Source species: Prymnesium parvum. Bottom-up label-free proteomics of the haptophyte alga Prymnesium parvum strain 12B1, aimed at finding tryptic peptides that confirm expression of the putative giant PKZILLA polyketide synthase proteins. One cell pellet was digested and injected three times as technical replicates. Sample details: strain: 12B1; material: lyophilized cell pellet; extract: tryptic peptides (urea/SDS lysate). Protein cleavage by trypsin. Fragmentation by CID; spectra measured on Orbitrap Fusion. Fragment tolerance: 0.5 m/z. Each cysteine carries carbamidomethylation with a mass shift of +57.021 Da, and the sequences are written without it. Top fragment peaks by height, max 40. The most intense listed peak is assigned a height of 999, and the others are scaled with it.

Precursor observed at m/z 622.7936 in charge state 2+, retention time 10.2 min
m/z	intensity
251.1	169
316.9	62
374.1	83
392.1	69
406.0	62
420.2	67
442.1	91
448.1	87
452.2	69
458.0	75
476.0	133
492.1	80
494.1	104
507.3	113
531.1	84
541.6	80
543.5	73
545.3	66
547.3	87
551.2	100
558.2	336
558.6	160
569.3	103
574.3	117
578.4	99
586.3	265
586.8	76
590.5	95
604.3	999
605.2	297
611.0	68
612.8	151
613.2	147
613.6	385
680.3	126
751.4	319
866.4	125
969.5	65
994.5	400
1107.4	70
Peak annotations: b2 = 251.1, y4 = 492.1, b4 = 494.1, y10-H2O^2 = 545.3, b5-H2O = 547.3, parent-H2O^2 = 613.6, y6 = 680.3, y7 = 751.4, y8 = 866.4, b9 = 969.5, y9 = 994.5, y10 = 1107.4
Best candidate: HLQDASTSETR
Match confidence: 99%
Alternatives: none close
Error: -5.3 ppm | Matched intensity: 32% | Backbone bonds with an ion: 7 of 10 | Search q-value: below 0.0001 | Species: Prymnesium parvum | Order not fixed by the main ion series: S6-T7, S8-E9, T10-R11